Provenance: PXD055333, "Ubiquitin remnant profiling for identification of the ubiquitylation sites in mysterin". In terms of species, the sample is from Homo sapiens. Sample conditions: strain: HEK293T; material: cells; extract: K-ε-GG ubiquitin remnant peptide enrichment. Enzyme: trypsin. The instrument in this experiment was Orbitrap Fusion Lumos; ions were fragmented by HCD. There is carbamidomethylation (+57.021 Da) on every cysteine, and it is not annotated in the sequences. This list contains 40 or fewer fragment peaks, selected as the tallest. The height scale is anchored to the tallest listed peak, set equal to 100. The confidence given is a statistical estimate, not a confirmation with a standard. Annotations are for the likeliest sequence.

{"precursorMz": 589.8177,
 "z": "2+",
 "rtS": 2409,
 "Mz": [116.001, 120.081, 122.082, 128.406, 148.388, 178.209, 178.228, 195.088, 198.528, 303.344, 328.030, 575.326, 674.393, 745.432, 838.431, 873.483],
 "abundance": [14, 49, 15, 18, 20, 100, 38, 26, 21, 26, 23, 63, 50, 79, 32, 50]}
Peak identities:
* 575.326 = y4
* 674.393 = y5
* 745.432 = y6
* 873.483 = y7
* 120.081 = F immonium
Putative peptide: TGFQAVTGK[GG]R
Reliability: very likely, 90%
Runners-up: none in contention
Modifications: a diglycine remnant of ubiquitin on K9 | Elemental formula: C50H83N17O16 | Theoretical neutral mass: 1177.6204 Da | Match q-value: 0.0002 | Species: Homo sapiens | Measured neutral mass: 1177.621 Da